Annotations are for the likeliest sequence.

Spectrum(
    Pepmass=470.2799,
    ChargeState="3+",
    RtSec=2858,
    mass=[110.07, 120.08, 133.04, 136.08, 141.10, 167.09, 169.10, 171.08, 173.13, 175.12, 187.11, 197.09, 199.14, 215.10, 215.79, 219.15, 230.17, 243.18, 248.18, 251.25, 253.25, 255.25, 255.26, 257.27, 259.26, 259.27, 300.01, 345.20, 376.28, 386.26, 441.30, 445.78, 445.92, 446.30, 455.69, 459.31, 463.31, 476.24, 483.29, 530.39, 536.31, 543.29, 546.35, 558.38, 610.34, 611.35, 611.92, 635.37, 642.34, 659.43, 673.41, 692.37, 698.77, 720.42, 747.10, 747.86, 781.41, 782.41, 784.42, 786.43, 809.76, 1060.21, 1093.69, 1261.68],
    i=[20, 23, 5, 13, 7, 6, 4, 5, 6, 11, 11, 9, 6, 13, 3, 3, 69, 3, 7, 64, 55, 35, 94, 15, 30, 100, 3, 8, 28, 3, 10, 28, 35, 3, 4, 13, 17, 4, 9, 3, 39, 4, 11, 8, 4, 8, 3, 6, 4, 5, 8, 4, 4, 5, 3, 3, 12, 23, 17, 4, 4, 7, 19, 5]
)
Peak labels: 376.28 y1 +K(+229.16) | 536.31 y2 +C(+57.02) | 635.37 y3 +V | 459.31 b2 +K(+229.16)T | 558.38 b3 +V | 673.41 b4 +D | 441.30 b2-H2O | 530.39 a3 | 133.04 imm(C(cam)) | 230.17 cleaved tag
Sequences that fit:
1) K(+229.16)TVDTVC(+57.02)K(+229.16), 0.85
Elemental formula: C55[13C]8H111N13[15N]2O18S; Calculated mass: 1407.8161 Da; Error: +1.2 ppm; Backbone bonds with an ion: 6 of 7; Measured neutral mass: 1407.818 Da

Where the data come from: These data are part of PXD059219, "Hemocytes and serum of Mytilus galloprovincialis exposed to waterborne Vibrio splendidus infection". In terms of species, the sample is from Mytilus galloprovincialis. The enzyme used for digestion was trypsin. Spectra from LTQ Orbitrap Elite.